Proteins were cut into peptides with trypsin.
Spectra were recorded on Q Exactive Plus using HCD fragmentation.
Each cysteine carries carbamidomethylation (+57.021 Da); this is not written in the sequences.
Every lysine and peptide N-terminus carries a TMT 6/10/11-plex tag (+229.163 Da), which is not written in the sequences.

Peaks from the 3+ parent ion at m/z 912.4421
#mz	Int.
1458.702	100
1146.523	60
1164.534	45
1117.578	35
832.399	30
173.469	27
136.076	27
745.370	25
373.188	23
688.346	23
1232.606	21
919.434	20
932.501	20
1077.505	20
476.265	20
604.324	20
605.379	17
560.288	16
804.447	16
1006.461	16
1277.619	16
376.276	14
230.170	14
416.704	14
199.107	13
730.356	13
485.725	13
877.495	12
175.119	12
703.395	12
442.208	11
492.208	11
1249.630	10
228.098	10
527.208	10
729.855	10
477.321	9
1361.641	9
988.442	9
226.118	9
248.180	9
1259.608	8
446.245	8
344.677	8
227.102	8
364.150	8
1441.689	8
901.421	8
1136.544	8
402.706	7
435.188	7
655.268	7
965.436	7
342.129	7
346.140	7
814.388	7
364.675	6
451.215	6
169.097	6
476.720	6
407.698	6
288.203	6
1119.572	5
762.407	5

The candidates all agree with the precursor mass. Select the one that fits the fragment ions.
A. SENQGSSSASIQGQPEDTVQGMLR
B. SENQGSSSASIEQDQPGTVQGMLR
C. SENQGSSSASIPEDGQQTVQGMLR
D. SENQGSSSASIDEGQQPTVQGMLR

SENQGSSSASIPEDGQQTVQGMLR, option C. Matched b and y ions: 18 for A, 18 for B, 22 for C and 18 for D.

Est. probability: 99%
Fragment ions: {"y1": 175.119, "PE-CO internal": 199.107, "PE internal": 227.102, "cleaved tag": 230.170, "y2": 288.203, "PED internal": 342.129, "b2": 446.245, "y4": 476.265, "PEDGQ internal": 527.208, "b3": 560.288, "y5": 604.324, "PEDGQQ internal": 655.268, "b4": 688.346, "y6": 703.395, "y13^2+": 729.855, "y13^2+ iso1": 730.356, "b5": 745.370, "y7": 804.447, "b6-H2O": 814.388, "b6": 832.399, "b7-H2O": 901.421, "b7": 919.434, "y8": 932.501, "b8": 1006.461, "b9": 1077.505, "y10": 1117.578, "y22-H2O^2+": 1136.544, "b10-H2O": 1146.523, "b10": 1164.534, "y11": 1232.606, "a11": 1249.630, "b11-H2O": 1259.608, "b11": 1277.619, "y12": 1361.641, "y13": 1458.702}